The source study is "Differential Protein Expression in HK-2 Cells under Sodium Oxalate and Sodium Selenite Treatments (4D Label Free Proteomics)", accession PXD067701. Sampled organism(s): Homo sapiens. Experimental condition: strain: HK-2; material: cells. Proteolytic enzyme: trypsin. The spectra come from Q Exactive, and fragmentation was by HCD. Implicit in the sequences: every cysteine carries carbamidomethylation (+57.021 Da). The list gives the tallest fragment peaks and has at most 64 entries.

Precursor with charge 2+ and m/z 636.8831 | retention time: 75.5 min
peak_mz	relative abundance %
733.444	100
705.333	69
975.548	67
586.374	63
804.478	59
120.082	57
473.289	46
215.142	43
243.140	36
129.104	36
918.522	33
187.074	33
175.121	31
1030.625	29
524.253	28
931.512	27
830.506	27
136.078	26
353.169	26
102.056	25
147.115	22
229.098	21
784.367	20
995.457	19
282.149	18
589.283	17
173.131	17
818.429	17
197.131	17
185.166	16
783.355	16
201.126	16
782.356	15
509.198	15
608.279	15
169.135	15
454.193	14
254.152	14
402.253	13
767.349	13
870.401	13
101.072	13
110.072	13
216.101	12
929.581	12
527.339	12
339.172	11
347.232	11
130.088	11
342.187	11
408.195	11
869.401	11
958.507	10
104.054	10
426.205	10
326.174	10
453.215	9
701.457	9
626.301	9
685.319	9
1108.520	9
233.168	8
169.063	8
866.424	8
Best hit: LETVELQISLK (prob. 0.90)
Intensity explained: 20%
Bond coverage: 6 of 10
Order taken from the database: L1-E2, L6-I8, S9-L10
Interpreted peaks: 215.14 a2, 243.14 b2, 129.10 y1-H2O, 1030.63 y9, 830.51 y7, 102.06 imm(E), 147.12 y1, 101.07 imm(Q), 929.58 y8, 347.23 y3, 130.09 y1-NH3, 326.17 b3-H2O, 701.46 y6